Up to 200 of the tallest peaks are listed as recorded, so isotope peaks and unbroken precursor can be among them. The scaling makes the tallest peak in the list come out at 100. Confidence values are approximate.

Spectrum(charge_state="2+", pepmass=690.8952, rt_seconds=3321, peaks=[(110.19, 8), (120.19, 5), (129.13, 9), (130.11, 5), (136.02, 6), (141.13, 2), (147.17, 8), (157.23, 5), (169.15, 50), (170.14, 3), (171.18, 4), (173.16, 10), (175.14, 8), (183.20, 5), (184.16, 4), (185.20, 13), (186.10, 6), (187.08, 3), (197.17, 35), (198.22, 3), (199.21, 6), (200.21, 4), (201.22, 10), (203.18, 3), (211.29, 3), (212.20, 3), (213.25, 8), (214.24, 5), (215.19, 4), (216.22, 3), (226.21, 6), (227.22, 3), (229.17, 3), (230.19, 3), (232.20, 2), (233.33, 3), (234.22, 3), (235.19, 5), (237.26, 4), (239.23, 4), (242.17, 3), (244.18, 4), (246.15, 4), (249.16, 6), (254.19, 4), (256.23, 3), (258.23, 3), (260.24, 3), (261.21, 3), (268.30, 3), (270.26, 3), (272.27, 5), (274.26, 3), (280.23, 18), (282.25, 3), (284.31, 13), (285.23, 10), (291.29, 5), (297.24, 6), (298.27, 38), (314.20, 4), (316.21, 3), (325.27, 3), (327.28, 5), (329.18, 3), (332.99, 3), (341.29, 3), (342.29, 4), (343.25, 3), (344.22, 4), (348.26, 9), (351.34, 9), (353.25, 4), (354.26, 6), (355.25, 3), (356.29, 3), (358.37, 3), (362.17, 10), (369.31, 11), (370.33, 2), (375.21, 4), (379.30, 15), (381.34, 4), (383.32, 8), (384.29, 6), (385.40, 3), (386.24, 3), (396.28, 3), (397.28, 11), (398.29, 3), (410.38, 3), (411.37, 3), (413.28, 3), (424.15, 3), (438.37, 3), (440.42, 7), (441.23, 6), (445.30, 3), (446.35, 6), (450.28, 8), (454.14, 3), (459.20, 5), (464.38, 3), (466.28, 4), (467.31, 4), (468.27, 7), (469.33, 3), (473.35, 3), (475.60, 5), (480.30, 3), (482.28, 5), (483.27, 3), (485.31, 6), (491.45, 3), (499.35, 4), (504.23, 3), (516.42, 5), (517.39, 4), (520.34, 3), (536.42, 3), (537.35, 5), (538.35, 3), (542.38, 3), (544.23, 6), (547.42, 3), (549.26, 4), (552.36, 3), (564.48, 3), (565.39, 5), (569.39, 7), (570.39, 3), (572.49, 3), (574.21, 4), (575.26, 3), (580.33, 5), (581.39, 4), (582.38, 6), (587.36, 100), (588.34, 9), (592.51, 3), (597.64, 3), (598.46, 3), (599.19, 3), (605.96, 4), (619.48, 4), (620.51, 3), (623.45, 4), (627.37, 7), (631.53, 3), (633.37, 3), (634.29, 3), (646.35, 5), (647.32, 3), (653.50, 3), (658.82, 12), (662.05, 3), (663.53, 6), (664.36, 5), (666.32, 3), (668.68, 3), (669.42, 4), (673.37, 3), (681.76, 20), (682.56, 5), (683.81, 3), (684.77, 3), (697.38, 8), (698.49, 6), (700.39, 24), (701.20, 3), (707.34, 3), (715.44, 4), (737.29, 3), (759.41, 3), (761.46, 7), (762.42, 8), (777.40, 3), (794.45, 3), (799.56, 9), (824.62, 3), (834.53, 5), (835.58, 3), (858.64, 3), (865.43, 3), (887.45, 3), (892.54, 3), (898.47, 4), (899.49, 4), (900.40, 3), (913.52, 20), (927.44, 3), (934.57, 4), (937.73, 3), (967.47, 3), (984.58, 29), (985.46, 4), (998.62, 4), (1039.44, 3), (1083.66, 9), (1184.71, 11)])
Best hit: PVTVANVIPQAGSK
Assignment confidence: almost certain
Modified residues: none; Formula: C61H105N17O19; Calculated mass: 1379.7773 Da; Precursor mass error: -1.0 ppm; Bonds covered: 10 of 13; Observed mass: 1379.776 Da; Order not shown by the fragments: P1-V2, P9-Q10, G12-S13
What each peak is: y6 at 587.36, a2 at 169.15, b3 at 298.27, b2 at 197.17, y10 at 984.58, y7 at 700.39, y9 at 913.52, p-H2O++ at 681.76, b3-H2O at 280.23, b4-H2O at 379.30, b4 at 397.28, y12 at 1184.71, a4 at 369.31, y4 at 362.17, y11 at 1083.66, y6 isotope at 588.34, y8 at 799.56, y1-H2O at 129.13, y1 at 147.17, b5-H2O at 450.28, b5 at 468.27, b6 at 582.38, y3 at 291.29, y10 isotope at 985.46, y7 isotope at 701.20, a3 at 270.26, b4 isotope at 398.29, b5 isotope at 469.33

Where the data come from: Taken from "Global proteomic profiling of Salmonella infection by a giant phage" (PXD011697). Biological source: Salmonella phage SPN3US. Digestion: trypsin. Spectra from Orbitrap Fusion Lumos. Fragment m/z values are accurate only to about 0.5.